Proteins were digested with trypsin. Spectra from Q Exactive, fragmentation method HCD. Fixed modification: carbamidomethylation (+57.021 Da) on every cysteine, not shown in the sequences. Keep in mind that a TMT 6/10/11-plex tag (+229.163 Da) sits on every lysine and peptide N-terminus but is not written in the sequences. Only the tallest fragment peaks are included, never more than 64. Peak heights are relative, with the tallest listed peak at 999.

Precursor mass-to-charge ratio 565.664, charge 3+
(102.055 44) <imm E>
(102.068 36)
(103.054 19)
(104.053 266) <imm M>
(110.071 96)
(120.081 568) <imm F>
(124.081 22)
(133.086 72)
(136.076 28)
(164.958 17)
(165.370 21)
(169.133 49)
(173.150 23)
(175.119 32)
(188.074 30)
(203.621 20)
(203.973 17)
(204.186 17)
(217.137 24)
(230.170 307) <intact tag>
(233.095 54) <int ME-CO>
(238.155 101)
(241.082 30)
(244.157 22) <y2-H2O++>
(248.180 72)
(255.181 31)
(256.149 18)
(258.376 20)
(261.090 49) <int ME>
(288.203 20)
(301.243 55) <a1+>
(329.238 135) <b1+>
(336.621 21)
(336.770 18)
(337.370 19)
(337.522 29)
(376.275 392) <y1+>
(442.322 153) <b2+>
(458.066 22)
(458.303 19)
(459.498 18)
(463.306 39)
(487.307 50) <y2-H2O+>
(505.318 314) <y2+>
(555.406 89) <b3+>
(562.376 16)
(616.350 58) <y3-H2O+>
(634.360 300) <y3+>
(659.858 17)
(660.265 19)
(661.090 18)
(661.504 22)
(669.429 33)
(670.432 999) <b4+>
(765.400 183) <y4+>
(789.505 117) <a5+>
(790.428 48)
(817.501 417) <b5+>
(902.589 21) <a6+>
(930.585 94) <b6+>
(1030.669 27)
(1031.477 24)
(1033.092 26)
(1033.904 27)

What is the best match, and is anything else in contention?
VLLDFLMEEK
Reliability: very strong, 99%
Not ruled out: none found

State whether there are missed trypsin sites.
There are none.